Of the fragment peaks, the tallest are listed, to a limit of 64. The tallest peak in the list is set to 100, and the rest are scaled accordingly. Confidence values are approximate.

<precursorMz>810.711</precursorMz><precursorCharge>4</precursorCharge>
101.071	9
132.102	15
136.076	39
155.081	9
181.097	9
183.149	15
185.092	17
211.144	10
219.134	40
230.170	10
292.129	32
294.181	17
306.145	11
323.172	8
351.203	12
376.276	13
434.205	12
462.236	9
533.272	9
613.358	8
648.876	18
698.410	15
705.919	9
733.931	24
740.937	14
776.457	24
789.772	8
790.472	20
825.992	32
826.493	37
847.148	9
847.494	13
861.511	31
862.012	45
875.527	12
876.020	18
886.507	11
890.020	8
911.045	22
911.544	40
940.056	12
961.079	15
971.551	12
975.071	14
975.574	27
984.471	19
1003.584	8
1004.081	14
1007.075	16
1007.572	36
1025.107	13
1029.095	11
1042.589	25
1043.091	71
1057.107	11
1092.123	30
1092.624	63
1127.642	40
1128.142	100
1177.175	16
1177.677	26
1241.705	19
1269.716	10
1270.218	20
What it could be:
  AAYQVAALPK[TMT6plex]GSRVEIEAVAVQGPLTTASL - 0.90
Mods: a TMT 6/10/11-plex tag on K10
Calculated monoisotopic mass: 3238.8128 Da
Share of listed intensity explained: 40%
Cleavages seen: 11 of 29
Protein match: 2-iminobutanoate/2-iminopropanoate deaminase (A0ABI7YKF6)
Position in protein: 272-301
Protein's organism: Felis catus
Observed mass: 3238.815 Da
Ions assigned: 101.07 = immonium Q; 132.10 = y1; 136.08 = immonium Y; 219.13 = y2; 230.17 = cleaved tag; 306.15 = b3; 434.21 = b4; 462.24 = int(AYQV); 533.27 = b5; 613.36 = b10-NH3++; 1007.08 = b17++; 1007.57 = b17++ 13C; 1042.59 = b18++; 1092.12 = b19++; 1092.62 = b19++ 13C; 1127.64 = b20++; 1128.14 = b20++ 13C; 1177.18 = b21++; 1177.68 = b21++ 13C; 1269.72 = b23++; 1270.22 = b23++ 13C

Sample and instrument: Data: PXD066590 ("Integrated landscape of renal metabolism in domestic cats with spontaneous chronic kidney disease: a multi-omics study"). The biological source of the sample is Felis catus. Experimental condition: material: kidney medulla. The protein sample was treated with trypsin for digestion. For these measurements the instrument was Orbitrap Fusion Lumos.